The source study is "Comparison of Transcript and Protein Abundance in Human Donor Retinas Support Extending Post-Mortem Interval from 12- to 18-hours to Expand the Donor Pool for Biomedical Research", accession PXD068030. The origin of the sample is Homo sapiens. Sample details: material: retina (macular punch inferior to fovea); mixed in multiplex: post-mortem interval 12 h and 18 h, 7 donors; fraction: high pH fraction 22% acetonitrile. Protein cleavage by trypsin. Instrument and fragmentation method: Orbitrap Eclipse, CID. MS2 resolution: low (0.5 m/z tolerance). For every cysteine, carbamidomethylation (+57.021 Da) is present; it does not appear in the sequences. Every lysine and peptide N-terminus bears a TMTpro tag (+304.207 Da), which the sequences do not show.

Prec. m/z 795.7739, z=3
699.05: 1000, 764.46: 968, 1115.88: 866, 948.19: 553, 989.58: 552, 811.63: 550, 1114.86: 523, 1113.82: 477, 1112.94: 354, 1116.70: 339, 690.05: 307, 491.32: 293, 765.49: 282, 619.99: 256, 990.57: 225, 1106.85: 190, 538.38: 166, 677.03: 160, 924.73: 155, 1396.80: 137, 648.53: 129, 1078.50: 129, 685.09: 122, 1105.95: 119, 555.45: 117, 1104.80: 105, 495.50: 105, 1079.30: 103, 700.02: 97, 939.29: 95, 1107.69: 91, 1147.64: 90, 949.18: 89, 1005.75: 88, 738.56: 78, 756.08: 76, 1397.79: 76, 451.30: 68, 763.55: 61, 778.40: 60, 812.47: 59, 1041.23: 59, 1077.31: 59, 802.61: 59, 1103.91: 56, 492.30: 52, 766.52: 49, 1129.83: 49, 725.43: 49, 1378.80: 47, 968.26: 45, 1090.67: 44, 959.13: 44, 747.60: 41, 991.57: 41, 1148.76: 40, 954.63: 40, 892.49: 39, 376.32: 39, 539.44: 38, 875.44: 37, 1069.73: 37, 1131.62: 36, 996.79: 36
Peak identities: y1 = 451.30, y2 = 538.38, y4 = 764.46, y5 = 892.49, y6 = 989.58, y6^2 = 495.50, y7 = 1090.67, y8 = 1147.64, y12^2 = 948.19, y13^2 = 1005.75, b1 = 376.32, b2 = 491.32, b5^2 = 555.45, b6^2 = 619.99, b7^2 = 648.53, b8 = 1396.80, b8^2 = 699.05, b9^2 = 747.60, b10^2 = 811.63, b12^2 = 924.73, b13^2 = 968.26, y5-NH3 = 875.44, b8-H2O = 1378.80, b8-H2O^2 = 690.05, b9-H2O^2 = 738.56, b10-H2O^2 = 802.61, b13-H2O^2 = 959.13, b2+i = 492.30, y2+i = 539.44, y4+i = 765.49, y6+i = 990.57, y8+i = 1148.76, b8+i = 1397.79
Sequences that fit:
  ADGKEEGTPQPESK, very high
Modifications: only the fixed ones
Chemical formula: C84[13C]21H172N20[15N]6O35
Monoisotopic mass: 2384.3005 Da
Mass error: -0.3 ppm
Matched intensity: 59%
Bonds covered: 10 of 13
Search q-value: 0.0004
Protein: AT-rich interactive domain-containing protein 1B (ARID1B, Q8NFD5)